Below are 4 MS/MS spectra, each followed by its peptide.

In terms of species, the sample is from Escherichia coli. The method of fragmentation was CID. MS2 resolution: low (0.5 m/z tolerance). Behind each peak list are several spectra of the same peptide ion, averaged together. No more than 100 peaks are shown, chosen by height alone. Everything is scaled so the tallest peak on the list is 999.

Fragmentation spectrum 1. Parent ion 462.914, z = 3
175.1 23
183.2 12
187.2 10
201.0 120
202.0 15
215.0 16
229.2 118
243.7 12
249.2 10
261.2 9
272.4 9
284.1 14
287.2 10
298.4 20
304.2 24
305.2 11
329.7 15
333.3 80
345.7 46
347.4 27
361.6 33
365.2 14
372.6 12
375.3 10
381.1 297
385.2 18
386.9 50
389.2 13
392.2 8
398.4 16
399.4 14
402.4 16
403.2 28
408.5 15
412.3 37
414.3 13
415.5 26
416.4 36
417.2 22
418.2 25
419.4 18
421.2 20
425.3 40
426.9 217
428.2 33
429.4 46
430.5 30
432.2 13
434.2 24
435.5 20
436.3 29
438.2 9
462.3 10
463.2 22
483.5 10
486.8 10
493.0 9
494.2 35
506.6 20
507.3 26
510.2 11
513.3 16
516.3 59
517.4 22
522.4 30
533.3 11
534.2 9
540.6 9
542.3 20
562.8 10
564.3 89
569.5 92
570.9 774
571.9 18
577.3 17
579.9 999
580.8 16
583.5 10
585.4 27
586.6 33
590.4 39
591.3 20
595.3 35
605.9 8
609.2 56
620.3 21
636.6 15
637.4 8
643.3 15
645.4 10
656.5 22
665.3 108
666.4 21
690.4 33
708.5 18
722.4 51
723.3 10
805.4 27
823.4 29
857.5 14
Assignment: DLPADPLTLFER, high, 99%
Formula: C63H99N15O20 | Intensity explained: 59% | Stretches of unproven order: D1-L2, P3-P6, L9-F10
Labelled peaks:
  579.9 y10++
  570.9 y10-H2O++
  381.1 y6-H2O++ or y6-NH3++
  201.0 a2
  229.2 b2
  665.3 y5
  564.3 y4
  333.3 y5++
  609.2 b6
  722.4 b7
  494.2 b5-H2O
  823.4 b8
  304.2 y2
  175.1 y1
  666.4 y5 13C
  723.3 b7 13C

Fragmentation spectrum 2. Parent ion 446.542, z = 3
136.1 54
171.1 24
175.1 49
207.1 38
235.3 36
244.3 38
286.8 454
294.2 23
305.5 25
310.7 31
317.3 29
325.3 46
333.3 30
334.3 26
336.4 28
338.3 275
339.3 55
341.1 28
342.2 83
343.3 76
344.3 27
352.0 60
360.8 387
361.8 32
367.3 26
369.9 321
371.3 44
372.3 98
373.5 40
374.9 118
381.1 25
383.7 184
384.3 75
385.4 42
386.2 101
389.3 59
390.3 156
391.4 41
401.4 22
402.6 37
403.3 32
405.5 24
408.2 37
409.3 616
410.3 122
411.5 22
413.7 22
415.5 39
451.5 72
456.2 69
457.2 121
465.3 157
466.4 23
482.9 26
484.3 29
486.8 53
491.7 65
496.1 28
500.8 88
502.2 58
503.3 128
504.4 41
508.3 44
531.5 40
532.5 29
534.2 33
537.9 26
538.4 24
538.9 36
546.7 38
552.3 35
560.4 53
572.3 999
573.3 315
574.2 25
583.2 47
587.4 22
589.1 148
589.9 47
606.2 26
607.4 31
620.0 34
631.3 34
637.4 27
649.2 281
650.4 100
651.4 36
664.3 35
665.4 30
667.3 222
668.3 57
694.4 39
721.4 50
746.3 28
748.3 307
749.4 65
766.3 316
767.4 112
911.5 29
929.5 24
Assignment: EGHVEDVYAYR, high, 99%
Formula: C59H84N16O20 | Intensity explained: 49% | Stretches of unproven order: E1-E5
Labelled peaks:
  572.3 y4
  409.3 y3
  286.8 y4++
  766.3 b7
  573.3 y4 13C
  649.2 b6-H2O
  338.3 y2
  667.3 b6
  383.7 b7++
  465.3 b8++
  410.3 y3 13C
  374.9 b7-H2O++
  767.4 b7 13C
  500.8 b9++
  668.3 b6 13C
  136.1 Y immonium
  175.1 y1
  552.3 b5
  929.5 b8

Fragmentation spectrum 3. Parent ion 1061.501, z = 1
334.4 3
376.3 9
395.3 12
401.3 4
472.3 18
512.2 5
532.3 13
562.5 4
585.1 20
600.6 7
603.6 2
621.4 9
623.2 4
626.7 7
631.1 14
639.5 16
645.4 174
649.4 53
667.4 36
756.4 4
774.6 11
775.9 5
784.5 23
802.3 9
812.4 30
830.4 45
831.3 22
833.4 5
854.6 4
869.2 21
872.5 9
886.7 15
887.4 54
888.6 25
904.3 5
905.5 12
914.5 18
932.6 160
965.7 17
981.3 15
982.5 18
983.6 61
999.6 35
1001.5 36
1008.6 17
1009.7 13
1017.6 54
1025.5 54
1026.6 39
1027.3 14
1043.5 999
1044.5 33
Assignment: ETGEIHYGR, high, 99%
Formula: C45H68N14O16 | Intensity explained: 68% | Stretches of unproven order: T2-E4, I5-Y7
Labelled peaks:
  1043.5 precursor-H2O
  645.4 y5
  932.6 y8
  887.4 b8
  649.4 b6-H2O
  830.4 b7
  812.4 b7-H2O
  888.6 b8 13C
  831.3 b7 13C

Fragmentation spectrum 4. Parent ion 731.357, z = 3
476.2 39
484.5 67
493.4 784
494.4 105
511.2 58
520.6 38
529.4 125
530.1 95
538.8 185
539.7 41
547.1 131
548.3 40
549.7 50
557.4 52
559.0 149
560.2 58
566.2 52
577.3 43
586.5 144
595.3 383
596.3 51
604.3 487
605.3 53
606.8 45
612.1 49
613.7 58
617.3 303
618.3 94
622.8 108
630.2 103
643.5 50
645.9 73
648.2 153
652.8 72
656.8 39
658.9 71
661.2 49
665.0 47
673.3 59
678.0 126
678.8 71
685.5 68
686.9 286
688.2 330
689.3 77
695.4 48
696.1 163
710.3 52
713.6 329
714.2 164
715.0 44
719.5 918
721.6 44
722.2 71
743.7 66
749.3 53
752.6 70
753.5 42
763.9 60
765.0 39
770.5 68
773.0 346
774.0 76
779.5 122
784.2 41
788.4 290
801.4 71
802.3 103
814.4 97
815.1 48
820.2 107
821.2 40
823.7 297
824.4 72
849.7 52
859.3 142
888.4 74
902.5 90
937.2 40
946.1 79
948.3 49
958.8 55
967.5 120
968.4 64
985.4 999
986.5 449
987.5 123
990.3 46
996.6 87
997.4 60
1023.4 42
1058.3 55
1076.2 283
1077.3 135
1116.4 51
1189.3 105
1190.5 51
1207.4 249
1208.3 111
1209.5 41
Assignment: AETSSATTAQQMPSLAPMLEK, high, 99%
Formula: C91H154N24O34S2 | Intensity explained: 57% | Stretches of unproven order: A1-E2, T3-S5, P17-K21
Labelled peaks:
  985.4 y9
  493.4 y9++
  604.3 b12++
  986.5 y9 13C
  595.3 b12-H2O++
  773.0 y14++
  688.2 y6
  617.3 y5
  823.7 y15++
  788.4 b16++
  686.9 y12++
  1207.4 b12
  538.8 b11++
  696.1 b14++
  648.2 b7
  559.0 y10++
  859.3 y16++
  547.1 b6
  967.5 y9-H2O
  1208.3 b12 13C
  622.8 y11++
  820.2 b9
  630.2 b7-H2O
  802.3 b9-H2O
  814.4 y15-H2O++
  618.3 y5 13C
  902.5 y17++ or b18++
  996.6 y19++
  689.3 y6 13C
  888.4 y8
  801.4 y7
  749.3 b8
  1116.4 y10
  948.3 b10
  821.2 b9 13C